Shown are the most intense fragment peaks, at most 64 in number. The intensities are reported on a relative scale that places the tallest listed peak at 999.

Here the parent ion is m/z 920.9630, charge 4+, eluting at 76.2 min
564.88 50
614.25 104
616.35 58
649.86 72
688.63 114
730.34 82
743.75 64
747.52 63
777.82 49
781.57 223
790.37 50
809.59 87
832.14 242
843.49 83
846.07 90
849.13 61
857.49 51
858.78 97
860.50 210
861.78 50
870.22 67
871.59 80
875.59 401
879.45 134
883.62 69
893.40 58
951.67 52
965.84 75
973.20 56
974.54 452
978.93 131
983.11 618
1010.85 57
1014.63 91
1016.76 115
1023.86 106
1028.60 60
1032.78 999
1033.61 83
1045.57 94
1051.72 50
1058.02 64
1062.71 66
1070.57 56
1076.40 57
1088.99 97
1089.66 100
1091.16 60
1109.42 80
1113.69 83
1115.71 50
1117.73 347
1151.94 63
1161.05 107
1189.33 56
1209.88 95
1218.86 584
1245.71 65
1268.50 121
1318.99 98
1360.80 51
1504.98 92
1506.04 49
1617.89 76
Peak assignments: 1032.78 (y18^2+); 983.11 (y17^2+); 1218.86 (y22^2+); 875.59 (y15^2+); 1117.73 (y20^2+); 832.14 (y14^2+); 781.57 (y13^2+); 860.50 (b7); 978.93 (y27^3+); 1268.50 (y23^2+); 1016.76 (y28^3+); 688.63 (y11^2+); 1161.05 (y21^2+); 1318.99 (y24^2+); 1088.99 (b21^2+ or y19^2+); 1209.88 (y22-18^2+); 1045.57 (b9); 1504.98 (y12); 1014.63 (y8); 846.07 (y23^3+); 809.59 (b15^2+); 843.49 (b7-17); 1113.69 (y9); 730.34 (b6-17); 1109.42 (y30^3+ or y20-17^2+); 1617.89 (b15); 883.62 (y7); 1245.71 (b11); 747.52 (b6); 1028.60 (b9-17); 616.35 (b5-18); 1360.80 (b12); 1051.72 (b20-18^2+); 1506.04 (y12 iso1)
Peptide call: LNQYDLLGQTVDSGIVQSSTGEYVVMTTHFHLK, probability 0.99
Modifications: none
Elemental formula: C163H254N42O53S
Error: +1.0 ppm
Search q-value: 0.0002
From protein: Gamma-aminobutyric acid receptor subunit alpha-1 (Gabra1, P62812)
Organism: Mus musculus
Measured neutral mass: 3679.823 Da
Order not shown by the fragments: L1-D5, G8-Q9, G14-I15, Q17-S18, Y23-V24, T27-K33

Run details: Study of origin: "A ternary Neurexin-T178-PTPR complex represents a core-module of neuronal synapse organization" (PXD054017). The study's record names Mus musculus and Rattus norvegicus. Sample details: material: brain membrane fraction; treatment: affinity purification with anti-GBRA1; method: Orbitrap Elite, CID top10. enzyme=trypsin. Fragment tolerance: 0.5 m/z.